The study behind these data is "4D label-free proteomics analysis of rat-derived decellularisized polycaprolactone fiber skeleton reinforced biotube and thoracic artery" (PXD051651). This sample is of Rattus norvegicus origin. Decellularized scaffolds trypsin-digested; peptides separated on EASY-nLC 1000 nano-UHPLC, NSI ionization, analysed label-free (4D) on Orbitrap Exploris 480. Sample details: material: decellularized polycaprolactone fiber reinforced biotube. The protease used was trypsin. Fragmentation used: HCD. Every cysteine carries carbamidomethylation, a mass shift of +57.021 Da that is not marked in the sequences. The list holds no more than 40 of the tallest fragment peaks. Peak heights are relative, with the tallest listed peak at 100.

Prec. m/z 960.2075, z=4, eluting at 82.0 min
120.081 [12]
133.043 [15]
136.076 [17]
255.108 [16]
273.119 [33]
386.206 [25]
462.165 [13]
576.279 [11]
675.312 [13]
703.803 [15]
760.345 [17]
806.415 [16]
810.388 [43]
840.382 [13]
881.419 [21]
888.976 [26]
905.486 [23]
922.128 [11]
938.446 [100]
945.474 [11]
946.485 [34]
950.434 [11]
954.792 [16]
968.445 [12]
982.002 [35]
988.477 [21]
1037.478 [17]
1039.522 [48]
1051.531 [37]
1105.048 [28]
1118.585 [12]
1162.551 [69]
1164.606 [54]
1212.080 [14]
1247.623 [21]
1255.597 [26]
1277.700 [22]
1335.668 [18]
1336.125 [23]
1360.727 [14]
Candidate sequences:
* GSQIGSYFGASLCSVDMDADGNTNLILIGAPHHYEK | 90%
Mods: only the fixed ones; Chemical formula: C166H253N45O56S2; Theoretical neutral mass: 3836.7774 Da; Precursor error: +6.1 ppm; Bonds covered: 19 of 35; Neutral mass: 3836.801 Da
Marked peaks: 120.081 [imm(F)], 133.043 [imm(C(cam))], 136.076 [imm(Y)], 255.108 [b_3-H2O], 273.119 [b_3], 386.206 [b_4], 462.165 [CSVD internal], 576.279 [y_4], 675.312 [b_7-H2O], 810.388 [y_6], 840.382 [b_8], 881.419 [y_7], 888.976 [y_16++], 938.446 [y_8], 946.485 [y_17++], 950.434 [b_10-H2O], 968.445 [b_10], 982.002 [y_18++], 1037.478 [b_11-H2O], 1039.522 [y_19++], 1051.531 [y_9], 1105.048 [y_20++], 1162.551 [y_21++], 1164.606 [y_10], 1212.080 [y_22++], 1255.597 [y_23++], 1277.700 [y_11]